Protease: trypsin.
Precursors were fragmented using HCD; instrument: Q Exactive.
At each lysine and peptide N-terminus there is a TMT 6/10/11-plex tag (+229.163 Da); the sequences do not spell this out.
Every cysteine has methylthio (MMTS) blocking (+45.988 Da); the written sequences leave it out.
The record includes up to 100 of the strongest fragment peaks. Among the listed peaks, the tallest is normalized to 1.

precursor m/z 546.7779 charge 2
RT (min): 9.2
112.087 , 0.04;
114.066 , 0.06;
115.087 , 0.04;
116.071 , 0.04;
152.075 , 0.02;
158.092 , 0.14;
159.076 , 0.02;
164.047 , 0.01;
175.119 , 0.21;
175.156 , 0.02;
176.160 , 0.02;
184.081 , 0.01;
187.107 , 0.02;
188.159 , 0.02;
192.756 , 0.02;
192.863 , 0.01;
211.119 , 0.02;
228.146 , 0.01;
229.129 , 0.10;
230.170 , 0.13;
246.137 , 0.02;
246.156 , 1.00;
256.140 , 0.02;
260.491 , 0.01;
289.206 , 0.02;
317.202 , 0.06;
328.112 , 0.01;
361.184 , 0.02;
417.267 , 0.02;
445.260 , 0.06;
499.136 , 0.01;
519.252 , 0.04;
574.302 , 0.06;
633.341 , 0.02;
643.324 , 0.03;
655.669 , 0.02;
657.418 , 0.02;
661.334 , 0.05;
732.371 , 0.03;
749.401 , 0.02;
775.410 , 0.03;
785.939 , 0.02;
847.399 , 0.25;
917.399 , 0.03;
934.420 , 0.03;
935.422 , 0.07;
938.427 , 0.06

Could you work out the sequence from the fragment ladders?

From precursor m/z 546.7779 and charge 2+, the neutral mass comes to 1091.541 Da.

With water plus a proton (19.018) as the starting point, the y ladder from the C-terminus reads:
y1 175.119: +156.101 = R
y2 246.156: +71.037 = A
y3 361.184: +115.028 = D
y5 519.252: +158.068 = perhaps A + S, or G + T (order unknown)
Beyond the last y ion, up to the whole peptide (MH+): 573.30 = residues left unassigned

b series, N-terminal end first, starting from the mass of a proton (1.007):
b1 317.202: +316.195 = S with the terminal +229.16
b2 445.260: +128.058 = Q
b3 574.302: +129.042 = E
b4 661.334: +87.032 = S
b5 732.371: +71.037 = A
b6 847.399: +115.028 = D
Taking water and the last b ion from MH+ leaves 227.14 = perhaps A + R, or L/I + N, or Q + V (order unknown)

SQESADAR is the matched peptide, and its calculated mass is 1091.541 Da.

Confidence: secure
Ion assignments: 112.087 [imm. R-NH3]; 158.092 [y1-NH3]; 159.076 [int. SA]; 175.119 [y1]; 228.146 [y2-H2O]; 229.129 [y2-NH3]; 230.170 [whole tag]; 246.156 [y2]; 289.206 [a1]; 317.202 [b1]; 361.184 [y3]; 417.267 [a2]; 445.260 [b2]; 519.252 [y5]; 574.302 [b3]; 633.341 [a4]; 643.324 [b4-H2O]; 661.334 [b4]; 732.371 [b5]; 847.399 [b6]